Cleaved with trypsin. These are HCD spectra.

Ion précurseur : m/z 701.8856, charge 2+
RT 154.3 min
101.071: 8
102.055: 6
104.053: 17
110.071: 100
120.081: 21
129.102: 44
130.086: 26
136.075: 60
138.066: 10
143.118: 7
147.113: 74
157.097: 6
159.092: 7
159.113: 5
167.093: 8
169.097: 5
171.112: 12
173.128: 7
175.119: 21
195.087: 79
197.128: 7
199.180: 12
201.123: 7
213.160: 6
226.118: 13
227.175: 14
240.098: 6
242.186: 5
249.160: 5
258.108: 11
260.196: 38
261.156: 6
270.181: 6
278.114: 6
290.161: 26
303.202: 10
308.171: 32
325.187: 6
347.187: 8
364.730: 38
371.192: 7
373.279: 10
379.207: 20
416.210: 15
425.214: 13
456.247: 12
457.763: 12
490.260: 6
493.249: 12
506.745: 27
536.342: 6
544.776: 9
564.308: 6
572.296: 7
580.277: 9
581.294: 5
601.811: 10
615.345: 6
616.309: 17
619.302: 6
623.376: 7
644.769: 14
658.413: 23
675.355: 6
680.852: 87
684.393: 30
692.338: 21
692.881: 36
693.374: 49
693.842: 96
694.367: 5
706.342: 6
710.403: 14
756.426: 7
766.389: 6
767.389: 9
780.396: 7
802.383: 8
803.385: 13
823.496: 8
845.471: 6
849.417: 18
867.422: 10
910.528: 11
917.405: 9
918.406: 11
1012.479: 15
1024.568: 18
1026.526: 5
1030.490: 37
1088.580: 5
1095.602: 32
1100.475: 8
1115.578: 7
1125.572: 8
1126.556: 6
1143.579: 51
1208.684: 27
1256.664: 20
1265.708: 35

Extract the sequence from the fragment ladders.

Precursor record: m/z 701.8856 | charge 2+ | neutral mass 1401.757 Da.

y series | from C-terminus | start H2O + H+ (19.018):
y1 147.113: +128.095 = K
y2 260.196: +113.083 = L/I
y3 373.279: +113.083 = L/I
y4 536.342: +163.063 = Y
y5 623.376: +87.034 = S
y6 710.403: +87.027 = S
y7 823.496: +113.093 = L/I
y8 910.528: +87.032 = S
y9 1024.568: +114.040 = N
y10 1095.602: +71.034 = A
y11 1208.684: +113.082 = L/I
y12 1265.708: +57.024 = G
Subtracting the last y ion from MH+: 137.06 = H

b series (read from the N-terminus; start 1.007, a proton):
b2 195.087: +194.080 = a gap that could be G + H
b3 308.171: +113.084 = L/I
b4 379.207: +71.036 = A
b5 493.249: +114.042 = N
b6 580.277: +87.028 = S
b7 693.374: +113.097 = L/I
b8 780.396: +87.022 = S
b9 867.422: +87.026 = S
b10 1030.490: +163.068 = Y
b11 1143.579: +113.089 = L/I
b12 1256.664: +113.085 = L/I
MH+ - H2O - last b ion: 128.09 = K

Peptide matched to the spectrum: HGLANSISSYLIK, computed mass 1401.762 Da. The steps do not tell L from I, so the letters chosen there are not shown by the ladders.

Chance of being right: 99%
Ion assignments: 110.071: imm. H | 129.102: y1-H2O | 130.086: y1-NH3 | 136.075: imm. Y | 143.118: GL-CO internal | 147.113: y1 | 167.093: a2 | 171.112: GL internal | 173.128: SI-CO internal | 195.087: b2 | 199.180: LI-CO internal | 201.123: SI internal | 227.175: LI internal | 242.186: y2-H2O | 260.196: y2 | 290.161: b3-H2O | 308.171: b3 | 347.187: b7^2 | 373.279: y3 | 379.207: b4 | 425.214: b9-H2O^2 | 493.249: b5 | 506.745: b10-H2O^2 | 536.342: y4 | 572.296: b11^2 | 580.277: b6 | 623.376: y5 | 675.355: b7-H2O | 692.881: parent-H2O^2 | 693.374: b7 | 710.403: y6 | 780.396: b8 | 823.496: y7 | 849.417: b9-H2O | 867.422: b9 | 910.528: y8 | 1012.479: b10-H2O | 1024.568: y9 | 1030.490: b10 | 1095.602: y10 | 1115.578: a11 | 1125.572: b11-H2O | 1126.556: b11-NH3 | 1143.579: b11 | 1208.684: y11 | 1256.664: b12 | 1265.708: y12